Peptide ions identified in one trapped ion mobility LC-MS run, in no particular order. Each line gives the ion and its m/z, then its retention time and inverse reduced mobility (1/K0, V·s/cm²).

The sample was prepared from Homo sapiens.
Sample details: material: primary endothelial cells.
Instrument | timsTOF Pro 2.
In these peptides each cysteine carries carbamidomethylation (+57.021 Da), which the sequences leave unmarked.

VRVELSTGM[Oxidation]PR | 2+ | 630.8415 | 14.8 min | 0.962
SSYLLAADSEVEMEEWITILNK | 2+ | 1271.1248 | 62.5 min | 1.342
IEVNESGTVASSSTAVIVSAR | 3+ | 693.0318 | 32.5 min | 1.004
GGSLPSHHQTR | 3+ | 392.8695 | 5.4 min | 0.731
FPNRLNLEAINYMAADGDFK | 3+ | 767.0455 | 52.2 min | 0.900
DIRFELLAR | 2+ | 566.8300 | 41.3 min | 0.909
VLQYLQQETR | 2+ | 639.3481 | 22.2 min | 0.941
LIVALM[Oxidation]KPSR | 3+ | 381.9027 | 21.9 min | 0.758
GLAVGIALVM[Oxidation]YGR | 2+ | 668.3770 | 49.2 min | 1.031
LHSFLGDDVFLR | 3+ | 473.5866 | 47.4 min | 0.776
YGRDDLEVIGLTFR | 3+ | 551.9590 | 51.0 min | 0.840
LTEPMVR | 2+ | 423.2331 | 15.6 min | 0.757
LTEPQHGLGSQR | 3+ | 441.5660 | 9.7 min | 0.737
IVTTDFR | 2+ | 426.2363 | 16.8 min | 0.787
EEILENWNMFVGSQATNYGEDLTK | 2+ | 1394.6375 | 57.6 min | 1.361
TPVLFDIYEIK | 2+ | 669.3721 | 55.8 min | 0.971
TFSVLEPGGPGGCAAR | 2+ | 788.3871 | 31.0 min | 1.017
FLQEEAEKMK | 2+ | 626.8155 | 15.6 min | 0.945
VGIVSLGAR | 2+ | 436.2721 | 25.9 min | 0.788
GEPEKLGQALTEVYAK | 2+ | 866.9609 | 33.0 min | 1.114
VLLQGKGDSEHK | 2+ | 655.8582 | 7.5 min | 1.012
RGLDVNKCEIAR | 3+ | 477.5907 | 12.2 min | 0.783
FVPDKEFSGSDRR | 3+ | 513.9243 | 12.5 min | 0.822
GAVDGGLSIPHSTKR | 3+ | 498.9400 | 15.6 min | 0.815
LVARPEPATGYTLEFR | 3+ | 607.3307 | 33.7 min | 0.954
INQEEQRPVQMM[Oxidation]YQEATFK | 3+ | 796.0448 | 23.5 min | 0.903
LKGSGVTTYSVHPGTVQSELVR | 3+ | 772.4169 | 25.8 min | 0.979
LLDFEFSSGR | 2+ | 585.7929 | 42.3 min | 0.878
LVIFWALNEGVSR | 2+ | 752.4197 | 59.2 min | 1.026
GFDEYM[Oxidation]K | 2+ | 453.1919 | 11.2 min | 0.788
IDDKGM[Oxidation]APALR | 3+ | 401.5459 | 11.1 min | 0.762